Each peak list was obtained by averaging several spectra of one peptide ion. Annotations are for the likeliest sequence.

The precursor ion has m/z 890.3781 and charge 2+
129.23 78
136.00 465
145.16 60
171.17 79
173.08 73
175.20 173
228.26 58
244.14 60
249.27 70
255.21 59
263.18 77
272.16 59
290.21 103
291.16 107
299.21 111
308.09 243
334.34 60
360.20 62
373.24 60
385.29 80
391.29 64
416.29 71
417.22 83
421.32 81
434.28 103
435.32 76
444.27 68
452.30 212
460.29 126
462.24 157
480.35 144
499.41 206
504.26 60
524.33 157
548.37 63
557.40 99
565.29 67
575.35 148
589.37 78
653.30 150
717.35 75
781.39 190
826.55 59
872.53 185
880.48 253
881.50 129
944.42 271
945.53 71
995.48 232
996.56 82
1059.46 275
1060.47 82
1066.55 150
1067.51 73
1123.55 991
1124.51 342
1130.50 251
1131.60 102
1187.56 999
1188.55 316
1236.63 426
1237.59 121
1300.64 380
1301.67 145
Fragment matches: 136.00 -> Y immonium | 145.16 -> a2 | 173.08 -> b2 | 175.20 -> y1 | 272.16 -> y2-H2O | 290.21 -> y2 | 299.21 -> b4-H2O | 452.30 -> a5 | 462.24 -> b5-H2O | 480.35 -> b5 | 524.33 -> y4 | 565.29 -> a6 | 575.35 -> b6-H2O | 653.30 -> y5 | 781.39 -> y6 | 944.42 -> y7 | 945.53 -> y7 iso1 | 1059.46 -> y8 | 1060.47 -> y8 iso1 | 1130.50 -> y9 | 1131.60 -> y9 iso1 | 1187.56 -> y10 | 1188.55 -> y10 iso1 | 1300.64 -> y11 | 1301.67 -> y11 iso1
Peptide candidates:
1. ATSGYLGADYQESM[Oxidation]DR, secure, 99%
Share of listed intensity explained: 49%
Bonds covered: 11 of 15
Stretches of unproven order: A1-T2, S3-Y5, S13-M14

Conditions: Organism of origin: Zea mays. Method used for fragmentation: HCD. Expect fragment mass errors of up to 0.5 m/z.